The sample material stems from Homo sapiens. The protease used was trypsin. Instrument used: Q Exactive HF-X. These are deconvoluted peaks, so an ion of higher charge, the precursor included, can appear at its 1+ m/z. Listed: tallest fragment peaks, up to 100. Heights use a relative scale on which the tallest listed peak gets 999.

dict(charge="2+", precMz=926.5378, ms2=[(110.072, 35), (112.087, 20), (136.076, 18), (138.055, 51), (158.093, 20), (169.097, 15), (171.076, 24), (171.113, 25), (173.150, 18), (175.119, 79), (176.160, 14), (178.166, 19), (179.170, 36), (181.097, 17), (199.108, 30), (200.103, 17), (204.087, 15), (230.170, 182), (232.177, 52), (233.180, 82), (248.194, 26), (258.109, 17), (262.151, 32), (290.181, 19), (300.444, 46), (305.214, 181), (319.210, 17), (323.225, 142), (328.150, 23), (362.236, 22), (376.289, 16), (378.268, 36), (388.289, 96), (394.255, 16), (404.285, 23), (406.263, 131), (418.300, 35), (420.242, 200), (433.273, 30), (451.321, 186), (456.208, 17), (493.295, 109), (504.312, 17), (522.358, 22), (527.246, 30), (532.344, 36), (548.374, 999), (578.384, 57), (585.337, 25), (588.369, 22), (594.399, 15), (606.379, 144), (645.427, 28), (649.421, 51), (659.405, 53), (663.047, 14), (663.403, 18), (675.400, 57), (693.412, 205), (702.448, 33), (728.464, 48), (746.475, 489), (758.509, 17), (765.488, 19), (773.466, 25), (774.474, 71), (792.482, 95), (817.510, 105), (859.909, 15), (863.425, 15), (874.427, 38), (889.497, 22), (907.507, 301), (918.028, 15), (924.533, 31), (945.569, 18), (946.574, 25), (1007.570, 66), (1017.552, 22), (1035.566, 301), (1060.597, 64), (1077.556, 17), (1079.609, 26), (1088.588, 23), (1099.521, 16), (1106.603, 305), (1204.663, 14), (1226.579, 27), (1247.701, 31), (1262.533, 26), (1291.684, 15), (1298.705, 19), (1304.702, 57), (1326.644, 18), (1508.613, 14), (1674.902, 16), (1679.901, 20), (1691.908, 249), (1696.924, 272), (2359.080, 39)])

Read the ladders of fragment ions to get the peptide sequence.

The precursor sits at m/z 926.5378 with charge 2+, so the neutral mass is 1851.061 Da.

y series, C-terminal residue first, counted from water plus a proton (19.018):
y1 451.321: +432.303 = K(+304.21)
y2 548.374: +97.053 = P
y3 649.421: +101.047 = T
y4 746.475: +97.054 = P
y5 817.510: +71.035 = A
y6 945.569: +128.059 = Q
y7 1060.597: +115.028 = D
The whole peptide (MH+) lies 791.47 above the last y ion, matching residues left unassigned

Beginning at a proton (1.007), read the b ions from the N-terminus:
b1 406.263: +405.256 = T with the terminal +304.21
b2 493.295: +87.032 = S
b3 606.379: +113.084 = L/I
b4 693.412: +87.033 = S
b5 792.482: +99.070 = V
b6 907.507: +115.025 = D
b7 1035.566: +128.059 = Q
b8 1106.603: +71.037 = A
b10 1304.702: +198.099 = a gap that fits P + T (order open)
Between the last b ion and the whole peptide (MH+ - H2O): 529.36 = a gap that fits K(+304.21) + P (order open)

The spectrum is assigned to (tmtpro)-TSLSVDQAPTPK(tmtpro), calculated mass 1851.060 Da. Note that the steps do not separate L from I.

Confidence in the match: 0.99
Ions assigned: 548.374 y2, 746.475 y4, 1106.603 b8, 1035.566 b7, 907.507 b6, 693.412 b4, 451.321 y1, 305.214 whole tag, 606.379 b3, 406.263 b1, 493.295 b2, 817.510 y5, 792.482 b5, 774.474 b5-H2O, 1007.570 a7, 1060.597 y7, 1304.702 b10, 675.400 b4-H2O, 578.384 a3, 649.421 y3, 728.464 y4-H2O, 378.268 a1, 199.108 internal PT, 171.113 internal PT-CO, 1088.588 b8-H2O, 889.497 b6-H2O, 1017.552 b7-H2O, 588.369 b3-H2O, 945.569 y6, 200.103 internal QA, 181.097 internal PT-H2O, 169.097 internal AP, 918.028 precursor-NH3²⁺